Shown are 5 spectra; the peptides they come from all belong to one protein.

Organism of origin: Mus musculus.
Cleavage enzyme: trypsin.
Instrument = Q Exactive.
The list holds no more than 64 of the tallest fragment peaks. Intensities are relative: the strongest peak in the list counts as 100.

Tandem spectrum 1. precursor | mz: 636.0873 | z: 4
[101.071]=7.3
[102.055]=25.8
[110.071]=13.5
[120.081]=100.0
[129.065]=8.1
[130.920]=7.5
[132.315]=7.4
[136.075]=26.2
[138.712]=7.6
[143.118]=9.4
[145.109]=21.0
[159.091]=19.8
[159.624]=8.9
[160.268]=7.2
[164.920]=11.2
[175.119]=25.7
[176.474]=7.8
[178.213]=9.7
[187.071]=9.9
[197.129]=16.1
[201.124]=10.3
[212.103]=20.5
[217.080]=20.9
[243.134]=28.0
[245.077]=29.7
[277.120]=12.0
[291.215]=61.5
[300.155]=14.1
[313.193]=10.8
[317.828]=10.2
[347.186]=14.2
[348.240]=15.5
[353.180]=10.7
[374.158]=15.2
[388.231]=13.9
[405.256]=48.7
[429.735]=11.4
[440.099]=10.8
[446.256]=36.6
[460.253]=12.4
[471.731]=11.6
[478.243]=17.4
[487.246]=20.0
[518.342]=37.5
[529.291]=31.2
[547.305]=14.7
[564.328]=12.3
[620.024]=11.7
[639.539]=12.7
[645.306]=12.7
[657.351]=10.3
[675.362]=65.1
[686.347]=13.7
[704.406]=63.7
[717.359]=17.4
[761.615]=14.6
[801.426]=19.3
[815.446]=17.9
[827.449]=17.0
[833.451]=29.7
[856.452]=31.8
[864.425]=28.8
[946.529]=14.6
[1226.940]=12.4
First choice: [+144.1021]-MAVTQPNSSFFAGILEGELNK[+144.1021]
Confidence in the match: 99%
Alternatives: nothing close
Fragment ions:
[101.071]=7.3 (imm Q)
[102.055]=25.8 (imm E)
[110.071]=13.5 (unknown)
[120.081]=100.0 (imm F)
[129.065]=8.1 (internal-AG)
[130.920]=7.5 (unknown)
[132.315]=7.4 (unknown)
[136.075]=26.2 (unknown)
[138.712]=7.6 (unknown)
[143.118]=9.4 (unknown)
[145.109]=21.0 (whole tag)
[159.091]=19.8 (unknown)
[159.624]=8.9 (unknown)
[160.268]=7.2 (unknown)
[164.920]=11.2 (unknown)
[175.119]=25.7 (unknown)
[176.474]=7.8 (unknown)
[178.213]=9.7 (unknown)
[187.071]=9.9 (internal-EG)
[197.129]=16.1 (unknown)
[201.124]=10.3 (internal-VT)
[212.103]=20.5 (internal-PN)
[217.080]=20.9 (unknown)
[243.134]=28.0 (internal-LE)
[245.077]=29.7 (unknown)
[277.120]=12.0 (unknown)
[291.215]=61.5 (y1)
[300.155]=14.1 (internal-LEG)
[313.193]=10.8 (unknown)
[317.828]=10.2 (unknown)
[347.186]=14.2 (b2)
[348.240]=15.5 (unknown)
[353.180]=10.7 (unknown)
[374.158]=15.2 (unknown)
[388.231]=13.9 (y2-NH3)
[405.256]=48.7 (y2)
[429.735]=11.4 (unknown)
[440.099]=10.8 (unknown)
[446.256]=36.6 (b3)
[460.253]=12.4 (unknown)
[471.731]=11.6 (unknown)
[478.243]=17.4 (unknown)
[487.246]=20.0 (unknown)
[518.342]=37.5 (y3)
[529.291]=31.2 (b4-H2O)
[547.305]=14.7 (b4)
[564.328]=12.3 (unknown)
[620.024]=11.7 (unknown)
[639.539]=12.7 (unknown)
[645.306]=12.7 (unknown)
[657.351]=10.3 (b5-H2O)
[675.362]=65.1 (b5)
[686.347]=13.7 (unknown)
[704.406]=63.7 (y5)
[717.359]=17.4 (unknown)
[761.615]=14.6 (unknown)
[801.426]=19.3 (unknown)
[815.446]=17.9 (y6-H2O)
[827.449]=17.0 (unknown)
[833.451]=29.7 (y6)
[856.452]=31.8 (unknown)
[864.425]=28.8 (unknown)
[946.529]=14.6 (y7)
[1226.940]=12.4 (unknown)

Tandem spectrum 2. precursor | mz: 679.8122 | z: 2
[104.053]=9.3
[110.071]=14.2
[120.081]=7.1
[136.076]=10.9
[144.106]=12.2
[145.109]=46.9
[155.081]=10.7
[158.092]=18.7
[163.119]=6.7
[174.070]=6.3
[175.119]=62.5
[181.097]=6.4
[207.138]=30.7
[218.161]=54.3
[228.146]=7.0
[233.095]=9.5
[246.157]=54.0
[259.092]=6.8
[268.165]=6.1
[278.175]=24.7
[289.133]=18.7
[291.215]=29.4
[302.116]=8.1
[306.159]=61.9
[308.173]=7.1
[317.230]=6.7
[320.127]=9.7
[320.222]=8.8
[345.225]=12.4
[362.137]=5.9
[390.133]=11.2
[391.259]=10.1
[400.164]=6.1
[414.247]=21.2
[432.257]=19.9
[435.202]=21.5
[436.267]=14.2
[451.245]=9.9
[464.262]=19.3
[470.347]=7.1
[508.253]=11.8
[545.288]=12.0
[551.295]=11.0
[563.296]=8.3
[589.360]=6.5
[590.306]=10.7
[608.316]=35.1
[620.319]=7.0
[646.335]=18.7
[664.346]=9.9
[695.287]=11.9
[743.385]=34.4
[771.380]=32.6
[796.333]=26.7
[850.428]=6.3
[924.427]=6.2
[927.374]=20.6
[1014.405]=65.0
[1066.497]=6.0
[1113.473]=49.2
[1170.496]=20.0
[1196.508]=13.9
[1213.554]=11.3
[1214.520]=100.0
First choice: [+144.1021]-TVSMTMEEMR
Confidence in the match: 99%
Alternatives: nothing close
Fragment ions:
[104.053]=9.3 (imm M)
[110.071]=14.2 (unknown)
[120.081]=7.1 (unknown)
[136.076]=10.9 (unknown)
[144.106]=12.2 (unknown)
[145.109]=46.9 (whole tag)
[155.081]=10.7 (unknown)
[158.092]=18.7 (y1-NH3)
[163.119]=6.7 (unknown)
[174.070]=6.3 (unknown)
[175.119]=62.5 (y1)
[181.097]=6.4 (unknown)
[207.138]=30.7 (unknown)
[218.161]=54.3 (a1)
[228.146]=7.0 (unknown)
[233.095]=9.5 (internal-MT)
[246.157]=54.0 (b1)
[259.092]=6.8 (internal-EE)
[268.165]=6.1 (unknown)
[278.175]=24.7 (unknown)
[289.133]=18.7 (y2-NH3)
[291.215]=29.4 (unknown)
[302.116]=8.1 (internal-SMT-H2O)
[306.159]=61.9 (y2)
[308.173]=7.1 (unknown)
[317.230]=6.7 (a2)
[320.127]=9.7 (internal-SMT)
[320.222]=8.8 (unknown)
[345.225]=12.4 (b2)
[362.137]=5.9 (internal-TME)
[390.133]=11.2 (internal-MEE)
[391.259]=10.1 (unknown)
[400.164]=6.1 (unknown)
[414.247]=21.2 (b3-H2O)
[432.257]=19.9 (b3)
[435.202]=21.5 (y3)
[436.267]=14.2 (unknown)
[451.245]=9.9 (unknown)
[464.262]=19.3 (unknown)
[470.347]=7.1 (unknown)
[508.253]=11.8 (unknown)
[545.288]=12.0 (b4-H2O)
[551.295]=11.0 (unknown)
[563.296]=8.3 (b4)
[589.360]=6.5 (unknown)
[590.306]=10.7 (unknown)
[608.316]=35.1 (unknown)
[620.319]=7.0 (unknown)
[646.335]=18.7 (b5-H2O)
[664.346]=9.9 (b5)
[695.287]=11.9 (y5)
[743.385]=34.4 (unknown)
[771.380]=32.6 (unknown)
[796.333]=26.7 (y6)
[850.428]=6.3 (unknown)
[924.427]=6.2 (b7)
[927.374]=20.6 (y7)
[1014.405]=65.0 (y8)
[1066.497]=6.0 (unknown)
[1113.473]=49.2 (y9)
[1170.496]=20.0 (unknown)
[1196.508]=13.9 (unknown)
[1213.554]=11.3 (unknown)
[1214.520]=100.0 (unknown)

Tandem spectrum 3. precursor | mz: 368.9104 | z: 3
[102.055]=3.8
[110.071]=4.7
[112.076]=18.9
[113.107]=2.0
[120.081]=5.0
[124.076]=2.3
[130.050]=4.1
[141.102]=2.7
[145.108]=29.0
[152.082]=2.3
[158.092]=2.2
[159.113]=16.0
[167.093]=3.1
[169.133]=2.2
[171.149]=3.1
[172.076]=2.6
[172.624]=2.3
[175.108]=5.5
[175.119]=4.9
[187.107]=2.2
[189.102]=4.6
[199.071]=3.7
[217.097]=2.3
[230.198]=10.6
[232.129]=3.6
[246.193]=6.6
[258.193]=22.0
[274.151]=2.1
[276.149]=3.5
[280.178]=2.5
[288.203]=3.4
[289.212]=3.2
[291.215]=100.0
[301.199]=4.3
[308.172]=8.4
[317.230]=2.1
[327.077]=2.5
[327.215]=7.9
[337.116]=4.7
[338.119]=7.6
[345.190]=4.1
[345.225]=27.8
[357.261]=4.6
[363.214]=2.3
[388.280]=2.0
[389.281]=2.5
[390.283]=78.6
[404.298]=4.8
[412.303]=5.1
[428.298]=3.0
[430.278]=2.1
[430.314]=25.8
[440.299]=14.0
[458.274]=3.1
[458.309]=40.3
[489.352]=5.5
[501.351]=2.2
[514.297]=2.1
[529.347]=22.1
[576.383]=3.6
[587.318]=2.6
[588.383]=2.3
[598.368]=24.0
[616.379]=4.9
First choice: [+144.1021]-LSLASVVK[+144.1021]
Confidence in the match: 99%
Alternatives: nothing close
Fragment ions:
[102.055]=3.8 (unknown)
[110.071]=4.7 (unknown)
[112.076]=18.9 (unknown)
[113.107]=2.0 (unknown)
[120.081]=5.0 (unknown)
[124.076]=2.3 (unknown)
[130.050]=4.1 (unknown)
[141.102]=2.7 (unknown)
[145.108]=29.0 (whole tag)
[152.082]=2.3 (unknown)
[158.092]=2.2 (unknown)
[159.113]=16.0 (internal-SV-CO)
[167.093]=3.1 (unknown)
[169.133]=2.2 (unknown)
[171.149]=3.1 (unknown)
[172.076]=2.6 (unknown)
[172.624]=2.3 (unknown)
[175.108]=5.5 (unknown)
[175.119]=4.9 (unknown)
[187.107]=2.2 (internal-SV)
[189.102]=4.6 (unknown)
[199.071]=3.7 (unknown)
[217.097]=2.3 (unknown)
[230.198]=10.6 (a1)
[232.129]=3.6 (unknown)
[246.193]=6.6 (unknown)
[258.193]=22.0 (b1)
[274.151]=2.1 (unknown)
[276.149]=3.5 (unknown)
[280.178]=2.5 (unknown)
[288.203]=3.4 (unknown)
[289.212]=3.2 (unknown)
[291.215]=100.0 (y1)
[301.199]=4.3 (unknown)
[308.172]=8.4 (unknown)
[317.230]=2.1 (a2)
[327.077]=2.5 (unknown)
[327.215]=7.9 (b2-H2O)
[337.116]=4.7 (unknown)
[338.119]=7.6 (unknown)
[345.190]=4.1 (unknown)
[345.225]=27.8 (b2)
[357.261]=4.6 (unknown)
[363.214]=2.3 (unknown)
[388.280]=2.0 (unknown)
[389.281]=2.5 (unknown)
[390.283]=78.6 (y2)
[404.298]=4.8 (unknown)
[412.303]=5.1 (unknown)
[428.298]=3.0 (unknown)
[430.278]=2.1 (unknown)
[430.314]=25.8 (a3)
[440.299]=14.0 (b3-H2O)
[458.274]=3.1 (unknown)
[458.309]=40.3 (b3)
[489.352]=5.5 (y3)
[501.351]=2.2 (a4)
[514.297]=2.1 (unknown)
[529.347]=22.1 (b4)
[576.383]=3.6 (y4)
[587.318]=2.6 (unknown)
[588.383]=2.3 (a5)
[598.368]=24.0 (b5-H2O)
[616.379]=4.9 (b5)

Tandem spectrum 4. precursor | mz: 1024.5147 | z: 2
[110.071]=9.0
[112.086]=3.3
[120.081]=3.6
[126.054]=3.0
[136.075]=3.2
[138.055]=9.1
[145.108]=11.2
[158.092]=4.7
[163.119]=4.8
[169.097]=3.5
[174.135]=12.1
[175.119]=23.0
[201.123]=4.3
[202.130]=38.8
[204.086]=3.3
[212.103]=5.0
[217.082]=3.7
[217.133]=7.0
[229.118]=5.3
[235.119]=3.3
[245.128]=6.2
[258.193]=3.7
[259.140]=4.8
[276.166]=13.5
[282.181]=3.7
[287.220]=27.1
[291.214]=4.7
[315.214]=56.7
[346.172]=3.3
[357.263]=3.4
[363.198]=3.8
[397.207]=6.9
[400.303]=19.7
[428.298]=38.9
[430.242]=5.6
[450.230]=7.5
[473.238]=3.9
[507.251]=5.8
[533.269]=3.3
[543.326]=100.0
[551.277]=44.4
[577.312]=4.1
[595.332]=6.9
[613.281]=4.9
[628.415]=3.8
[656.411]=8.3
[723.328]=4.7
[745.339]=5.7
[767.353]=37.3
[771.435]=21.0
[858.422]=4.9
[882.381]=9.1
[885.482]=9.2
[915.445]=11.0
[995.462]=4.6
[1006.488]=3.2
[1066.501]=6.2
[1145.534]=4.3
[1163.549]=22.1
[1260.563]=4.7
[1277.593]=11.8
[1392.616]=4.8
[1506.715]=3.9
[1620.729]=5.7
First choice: [+144.1021]-GLLDLDNPALDTDTSSTR
Confidence in the match: 99%
Alternatives: nothing close
Fragment ions:
[110.071]=9.0 (unknown)
[112.086]=3.3 (imm R-NH3)
[120.081]=3.6 (unknown)
[126.054]=3.0 (unknown)
[136.075]=3.2 (unknown)
[138.055]=9.1 (unknown)
[145.108]=11.2 (whole tag)
[158.092]=4.7 (y1-NH3)
[163.119]=4.8 (unknown)
[169.097]=3.5 (internal-PA)
[174.135]=12.1 (a1)
[175.119]=23.0 (y1)
[201.123]=4.3 (internal-LD-CO)
[202.130]=38.8 (b1)
[204.086]=3.3 (unknown)
[212.103]=5.0 (internal-NP)
[217.082]=3.7 (internal-DT)
[217.133]=7.0 (unknown)
[229.118]=5.3 (internal-LD)
[235.119]=3.3 (unknown)
[245.128]=6.2 (unknown)
[258.193]=3.7 (unknown)
[259.140]=4.8 (y2-NH3)
[276.166]=13.5 (y2)
[282.181]=3.7 (internal-PAL)
[287.220]=27.1 (a2)
[291.214]=4.7 (unknown)
[315.214]=56.7 (b2)
[346.172]=3.3 (y3-NH3)
[357.263]=3.4 (unknown)
[363.198]=3.8 (y3)
[397.207]=6.9 (internal-PALD)
[400.303]=19.7 (a3)
[428.298]=38.9 (b3)
[430.242]=5.6 (unknown)
[450.230]=7.5 (y4)
[473.238]=3.9 (unknown)
[507.251]=5.8 (unknown)
[533.269]=3.3 (y5-H2O)
[543.326]=100.0 (b4)
[551.277]=44.4 (y5)
[577.312]=4.1 (unknown)
[595.332]=6.9 (unknown)
[613.281]=4.9 (internal-PALDTD)
[628.415]=3.8 (a5)
[656.411]=8.3 (b5)
[723.328]=4.7 (unknown)
[745.339]=5.7 (unknown)
[767.353]=37.3 (y7)
[771.435]=21.0 (b6)
[858.422]=4.9 (unknown)
[882.381]=9.1 (y8)
[885.482]=9.2 (b7)
[915.445]=11.0 (y17-NH3++)
[995.462]=4.6 (y9)
[1006.488]=3.2 (unknown)
[1066.501]=6.2 (y10)
[1145.534]=4.3 (y11-H2O)
[1163.549]=22.1 (y11)
[1260.563]=4.7 (y12-NH3)
[1277.593]=11.8 (y12)
[1392.616]=4.8 (y13)
[1506.715]=3.9 (unknown)
[1620.729]=5.7 (y15)

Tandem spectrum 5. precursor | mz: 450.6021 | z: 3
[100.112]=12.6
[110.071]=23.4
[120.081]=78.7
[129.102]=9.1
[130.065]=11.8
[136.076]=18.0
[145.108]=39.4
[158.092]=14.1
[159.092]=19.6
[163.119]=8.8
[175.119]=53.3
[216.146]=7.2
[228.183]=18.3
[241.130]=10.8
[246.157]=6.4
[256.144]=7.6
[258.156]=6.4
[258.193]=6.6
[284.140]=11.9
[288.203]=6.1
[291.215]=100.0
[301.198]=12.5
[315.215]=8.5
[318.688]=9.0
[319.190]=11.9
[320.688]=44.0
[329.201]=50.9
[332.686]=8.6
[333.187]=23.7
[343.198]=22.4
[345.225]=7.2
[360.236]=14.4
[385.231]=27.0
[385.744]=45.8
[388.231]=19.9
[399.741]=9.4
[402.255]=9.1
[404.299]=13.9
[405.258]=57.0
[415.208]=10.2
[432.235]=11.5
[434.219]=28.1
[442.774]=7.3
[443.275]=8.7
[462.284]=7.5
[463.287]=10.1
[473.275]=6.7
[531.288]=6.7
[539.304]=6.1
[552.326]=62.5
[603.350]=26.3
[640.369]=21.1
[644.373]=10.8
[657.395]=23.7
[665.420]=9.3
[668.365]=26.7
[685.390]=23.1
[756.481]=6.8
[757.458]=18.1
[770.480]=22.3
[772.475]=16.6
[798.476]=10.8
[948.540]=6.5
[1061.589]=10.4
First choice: [+144.1021]-TRPWIFNK[+144.1021]
Confidence in the match: 99%
Alternatives: nothing close
Fragment ions:
[100.112]=12.6 (unknown)
[110.071]=23.4 (unknown)
[120.081]=78.7 (imm F)
[129.102]=9.1 (unknown)
[130.065]=11.8 (unknown)
[136.076]=18.0 (unknown)
[145.108]=39.4 (whole tag)
[158.092]=14.1 (unknown)
[159.092]=19.6 (imm W)
[163.119]=8.8 (unknown)
[175.119]=53.3 (unknown)
[216.146]=7.2 (unknown)
[228.183]=18.3 (unknown)
[241.130]=10.8 (unknown)
[246.157]=6.4 (b1)
[256.144]=7.6 (unknown)
[258.156]=6.4 (unknown)
[258.193]=6.6 (unknown)
[284.140]=11.9 (unknown)
[288.203]=6.1 (unknown)
[291.215]=100.0 (y1)
[301.198]=12.5 (unknown)
[315.215]=8.5 (unknown)
[318.688]=9.0 (unknown)
[319.190]=11.9 (unknown)
[320.688]=44.0 (unknown)
[329.201]=50.9 (unknown)
[332.686]=8.6 (unknown)
[333.187]=23.7 (unknown)
[343.198]=22.4 (b4++)
[345.225]=7.2 (unknown)
[360.236]=14.4 (unknown)
[385.231]=27.0 (b2-NH3)
[385.744]=45.8 (unknown)
[388.231]=19.9 (y2-NH3)
[399.741]=9.4 (b5++)
[402.255]=9.1 (b2)
[404.299]=13.9 (unknown)
[405.258]=57.0 (y2)
[415.208]=10.2 (unknown)
[432.235]=11.5 (unknown)
[434.219]=28.1 (unknown)
[442.774]=7.3 (unknown)
[443.275]=8.7 (unknown)
[462.284]=7.5 (unknown)
[463.287]=10.1 (unknown)
[473.275]=6.7 (b6++)
[531.288]=6.7 (unknown)
[539.304]=6.1 (unknown)
[552.326]=62.5 (y3)
[603.350]=26.3 (unknown)
[640.369]=21.1 (unknown)
[644.373]=10.8 (unknown)
[657.395]=23.7 (a4)
[665.420]=9.3 (unknown)
[668.365]=26.7 (b4-NH3)
[685.390]=23.1 (b4)
[756.481]=6.8 (unknown)
[757.458]=18.1 (unknown)
[770.480]=22.3 (a5)
[772.475]=16.6 (unknown)
[798.476]=10.8 (b5)
[948.540]=6.5 (y6)
[1061.589]=10.4 (unknown)

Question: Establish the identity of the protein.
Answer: Fibronectin type III domain-containing protein 8 (Fndc8, Q9D2H8).

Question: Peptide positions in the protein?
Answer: MAVTQPNSSFFAGILEGELNK (99-119), LSLASVVK (120-127), GLLDLDNPALDTDTSSTR (149-166), TRPWIFNK (227-234), TVSMTMEEMR (301-310).

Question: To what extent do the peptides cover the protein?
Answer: Covered: 65 of 321 residues = 20%.